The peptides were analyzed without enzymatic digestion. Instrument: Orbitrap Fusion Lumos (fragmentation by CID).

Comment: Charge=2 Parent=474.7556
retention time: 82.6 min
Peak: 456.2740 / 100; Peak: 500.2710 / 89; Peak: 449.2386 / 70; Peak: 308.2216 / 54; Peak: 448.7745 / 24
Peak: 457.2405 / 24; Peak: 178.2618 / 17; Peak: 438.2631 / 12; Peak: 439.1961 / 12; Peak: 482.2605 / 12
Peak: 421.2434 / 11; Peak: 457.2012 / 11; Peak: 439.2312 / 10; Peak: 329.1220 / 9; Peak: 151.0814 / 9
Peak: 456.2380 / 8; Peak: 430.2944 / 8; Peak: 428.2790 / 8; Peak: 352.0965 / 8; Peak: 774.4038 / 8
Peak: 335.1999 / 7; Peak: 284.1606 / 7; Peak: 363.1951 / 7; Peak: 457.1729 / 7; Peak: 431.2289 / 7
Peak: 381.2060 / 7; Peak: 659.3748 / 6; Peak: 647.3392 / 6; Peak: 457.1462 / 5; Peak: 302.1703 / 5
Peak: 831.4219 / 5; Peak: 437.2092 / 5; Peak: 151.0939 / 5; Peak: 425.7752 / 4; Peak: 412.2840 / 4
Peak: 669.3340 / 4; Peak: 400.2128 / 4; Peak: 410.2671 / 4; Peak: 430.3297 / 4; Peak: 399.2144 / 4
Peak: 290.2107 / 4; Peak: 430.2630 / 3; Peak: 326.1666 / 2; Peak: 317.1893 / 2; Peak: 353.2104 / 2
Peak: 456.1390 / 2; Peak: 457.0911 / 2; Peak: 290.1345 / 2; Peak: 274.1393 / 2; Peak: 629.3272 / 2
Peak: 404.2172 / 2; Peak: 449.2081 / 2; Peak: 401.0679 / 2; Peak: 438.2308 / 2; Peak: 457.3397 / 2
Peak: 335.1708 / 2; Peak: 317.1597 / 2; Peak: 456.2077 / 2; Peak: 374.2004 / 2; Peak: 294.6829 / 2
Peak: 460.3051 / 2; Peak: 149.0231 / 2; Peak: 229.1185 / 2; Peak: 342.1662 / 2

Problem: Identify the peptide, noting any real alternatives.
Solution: STIFPLDGV (confidence 0.99)

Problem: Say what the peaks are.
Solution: b(3)-18 at 284.1606 | y(3) at 290.1345 | b(3) at 302.1703 | a(4) at 421.2434 | b(4)-18 at 431.2289 | b(4) at 449.2386 | y(5)-18 at 482.2605 | y(5) at 500.2710 | y(6)-18 at 629.3272 | y(6) at 647.3392 | b(6) at 659.3748 | b(7) at 774.4038 | b(8) at 831.4219

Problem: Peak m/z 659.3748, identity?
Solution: The m/z 659.3748 peak is b(6), meaning the first 6 residues (STIFPL), charge 1+.